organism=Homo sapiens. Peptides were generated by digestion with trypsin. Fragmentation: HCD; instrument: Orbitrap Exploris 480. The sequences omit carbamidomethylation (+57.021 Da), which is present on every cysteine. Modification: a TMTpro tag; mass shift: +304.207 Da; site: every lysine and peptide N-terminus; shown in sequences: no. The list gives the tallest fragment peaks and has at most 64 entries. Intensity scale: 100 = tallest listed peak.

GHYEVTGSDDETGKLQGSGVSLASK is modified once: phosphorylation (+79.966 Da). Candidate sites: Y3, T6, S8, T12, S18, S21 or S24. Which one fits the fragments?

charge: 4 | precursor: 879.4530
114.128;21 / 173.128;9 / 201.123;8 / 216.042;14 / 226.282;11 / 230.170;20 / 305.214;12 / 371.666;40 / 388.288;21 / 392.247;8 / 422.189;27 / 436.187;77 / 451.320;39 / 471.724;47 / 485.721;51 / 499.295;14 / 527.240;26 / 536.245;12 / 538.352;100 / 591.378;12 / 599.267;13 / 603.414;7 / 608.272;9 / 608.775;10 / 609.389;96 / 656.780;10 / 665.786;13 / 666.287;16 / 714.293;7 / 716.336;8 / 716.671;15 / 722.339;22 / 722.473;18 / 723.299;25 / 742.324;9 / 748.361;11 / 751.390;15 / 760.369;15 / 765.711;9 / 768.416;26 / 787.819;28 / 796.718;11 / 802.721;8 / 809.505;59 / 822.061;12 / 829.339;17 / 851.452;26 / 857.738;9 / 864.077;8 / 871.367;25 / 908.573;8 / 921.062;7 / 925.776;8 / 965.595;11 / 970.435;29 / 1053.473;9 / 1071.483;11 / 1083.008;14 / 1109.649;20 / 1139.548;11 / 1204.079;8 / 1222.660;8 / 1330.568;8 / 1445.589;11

The modification is assigned to Y3: GHY[Phospho]EVTGSDDETGKLQGSGVSLASK. Y3 accounts for b3^2 at 371.666, b4^2 at 436.187 and b5^2 at 485.721, which T6 cannot do. The modification must be on Y3, not on S8, to fit b3^2 at 371.666, b4^2 at 436.187 and b5^2 at 485.721. When tested against b3^2 at 371.666, b4^2 at 436.187 and b5^2 at 485.721, the placement at Y3 holds and the placement at T12 does not.

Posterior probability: 99%
Fragment annotation: 173.128 is int. VT-28; 201.123 is int. VT; 216.042 is imm Y(ph); 305.214 is whole tag; 371.666 is b3^2; 436.187 is b4^2; 451.320 is y1; 485.721 is b5^2; 499.295 is b2; 527.240 is b6-18^2; 536.245 is b6^2; 538.352 is y2; 591.378 is y3-18; 599.267 is b8-18^2; 603.414 is int. GKL; 608.272 is b8^2; 608.775 is b8^2 iso1; 609.389 is y3; 656.780 is b9-18^2; 665.786 is b9^2; 666.287 is b9^2 iso1; 714.293 is b10-18^2; 722.339 is b14^3; 722.473 is y4; 723.299 is b10^2; 742.324 is b3; 787.819 is b11^2; 802.721 is b16^3; 809.505 is y5; 829.339 is b12-18^2; 871.367 is b4; 908.573 is y6; 965.595 is y7; 970.435 is b5; 1053.473 is b6-18; 1071.483 is b6; 1083.008 is b14^2; 1109.649 is y9; 1139.548 is b15^2; 1222.660 is y19^2; 1330.568 is b9; 1445.589 is b10